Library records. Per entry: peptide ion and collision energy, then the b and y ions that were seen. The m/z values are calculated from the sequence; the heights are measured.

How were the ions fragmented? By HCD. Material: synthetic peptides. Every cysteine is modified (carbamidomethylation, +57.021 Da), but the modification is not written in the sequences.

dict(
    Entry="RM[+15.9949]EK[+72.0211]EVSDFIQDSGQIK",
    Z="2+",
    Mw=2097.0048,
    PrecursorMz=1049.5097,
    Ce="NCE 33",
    peaks=[
    (1566.7104,25,"b12"),
    (1451.6835,37,"b11"),
    (1323.6249,38,"b10"),
    (1210.5409,30,"b9"),
    (1063.4724,68,"b8"),
    (1035.5470,32,"y9"),
    (888.4785,29,"y8"),
    (861.4135,26,"b6"),
    (775.3945,39,"y7"),
    (662.3161,21,"b10++"),
    (647.3359,38,"y6"),
    (532.3090,100,"y5"),
    (532.2399,21,"b8++"),
    (445.2769,39,"y4"),
    (260.1969,63,"y2"),
    (147.1128,54,"y1")
]
)

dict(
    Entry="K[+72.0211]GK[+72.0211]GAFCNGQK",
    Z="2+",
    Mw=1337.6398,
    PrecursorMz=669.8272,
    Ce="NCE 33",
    peaks=[
    (1138.5310,54,"y10"),
    (881.3934,35,"y8"),
    (733.3879,7,"b6"),
    (586.3195,11,"b5"),
    (569.7691,10,"y10++"),
    (515.2824,9,"b4"),
    (458.2609,100,"b3"),
    (446.2358,23,"y4"),
    (332.1928,25,"y3"),
    (275.1714,27,"y2"),
    (258.1448,45,"b2"),
    (147.1128,28,"y1")
]
)

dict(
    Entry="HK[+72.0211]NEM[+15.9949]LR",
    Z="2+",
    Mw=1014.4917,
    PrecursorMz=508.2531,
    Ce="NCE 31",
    peaks=[
    (878.4400,77,"y6"),
    (841.3873,4,"b6"),
    (728.3032,9,"b5"),
    (678.3239,90,"y5"),
    (581.2678,13,"b4"),
    (564.2810,12,"y4"),
    (452.2252,7,"b3"),
    (439.7237,7,"y6++"),
    (435.2384,15,"y3"),
    (421.1973,1,"b6++"),
    (364.6552,4,"b5++"),
    (338.1823,100,"b2"),
    (291.1375,2,"b4++"),
    (288.2030,7,"y2"),
    (175.1190,41,"y1")
]
)

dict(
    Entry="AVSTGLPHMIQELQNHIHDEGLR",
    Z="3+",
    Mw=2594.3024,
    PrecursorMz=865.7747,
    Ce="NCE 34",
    peaks=[
    (1460.7241,2,"y12"),
    (1262.6399,2,"y22++"),
    (1213.1057,68,"y21++"),
    (1169.5897,23,"y20++"),
    (1090.5551,56,"y18++"),
    (1090.5388,56,"y9"),
    (1034.0131,100,"y17++"),
    (935.4857,14,"b17++"),
    (878.9436,15,"b16++"),
    (529.2980,5,"b6"),
    (416.2140,11,"b5"),
    (382.2085,1,"b8++"),
    (359.1925,5,"b4"),
    (258.1448,9,"b3"),
    (175.1190,14,"y1"),
    (171.1128,28,"b2")
]
)

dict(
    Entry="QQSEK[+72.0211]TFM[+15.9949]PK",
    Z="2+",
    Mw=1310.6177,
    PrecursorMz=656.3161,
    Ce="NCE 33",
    peaks=[
    (1055.5078,51,"y8"),
    (968.4758,17,"y7"),
    (839.4332,34,"y6"),
    (639.3171,100,"y5"),
    (538.2694,36,"y4"),
    (391.2010,30,"y3"),
    (257.1244,64,"b2"),
    (244.1656,92,"y2"),
    (147.1128,86,"y1")
]
)

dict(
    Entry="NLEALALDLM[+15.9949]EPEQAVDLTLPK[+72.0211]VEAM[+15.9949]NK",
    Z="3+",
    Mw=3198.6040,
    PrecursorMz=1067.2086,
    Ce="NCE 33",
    peaks=[
    (1446.7509,10,"y12"),
    (1331.7239,2,"y11"),
    (1229.6083,9,"b11"),
    (1218.6399,11,"y10"),
    (1117.5922,14,"y9"),
    (1100.5657,6,"b10"),
    (1004.5081,100,"y8"),
    (953.5302,3,"b9"),
    (907.4553,4,"y7"),
    (840.4462,9,"b8"),
    (725.4192,8,"b7"),
    (707.3392,12,"y6"),
    (612.3351,25,"b6"),
    (608.2708,13,"y5"),
    (541.2980,14,"b5"),
    (502.7577,17,"y8++"),
    (479.2282,13,"y4"),
    (454.2313,4,"y7++"),
    (428.2140,34,"b4"),
    (408.1911,9,"y3"),
    (357.1768,19,"b3"),
    (261.1557,7,"y2"),
    (228.1343,25,"b2"),
    (147.1128,5,"y1")
]
)

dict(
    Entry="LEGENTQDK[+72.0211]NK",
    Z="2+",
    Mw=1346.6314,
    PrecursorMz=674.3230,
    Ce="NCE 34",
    peaks=[
    (1234.5546,17,"y10"),
    (1105.5120,100,"y9"),
    (1087.4902,14,"b9"),
    (1048.4906,14,"y8"),
    (919.4479,41,"y7"),
    (805.4050,32,"y6"),
    (704.3574,20,"y5"),
    (576.2988,39,"y4"),
    (544.2487,5,"b9++"),
    (543.2409,4,"b5"),
    (461.2718,26,"y3"),
    (300.1554,16,"b3"),
    (261.1557,19,"y2"),
    (243.1339,46,"b2"),
    (147.1128,13,"y1")
]
)

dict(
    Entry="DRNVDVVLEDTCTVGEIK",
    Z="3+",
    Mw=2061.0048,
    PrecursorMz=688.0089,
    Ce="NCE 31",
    peaks=[
    (1264.6089,13,"y11"),
    (1155.5641,8,"b10"),
    (1151.5249,17,"y10"),
    (1040.5371,5,"b9"),
    (1022.4823,21,"y9"),
    (958.4569,3,"b17++"),
    (911.4945,20,"b8"),
    (907.4553,38,"y8"),
    (895.9457,3,"y16++"),
    (806.4077,35,"y7"),
    (798.4105,100,"b7"),
    (789.3900,6,"y14++"),
    (759.3486,2,"b13++"),
    (699.3420,80,"b6"),
    (646.3770,30,"y6"),
    (628.8095,22,"b11++"),
    (600.2736,52,"b5"),
    (578.2856,6,"b10++"),
    (545.3293,11,"y5"),
    (485.2467,7,"b4"),
    (456.2509,13,"b8++"),
    (454.2313,15,"y8++"),
    (446.2609,27,"y4"),
    (403.7075,6,"y7++"),
    (389.2395,11,"y3"),
    (300.6404,5,"b5++"),
    (260.1969,33,"y2"),
    (147.1128,37,"y1")
]
)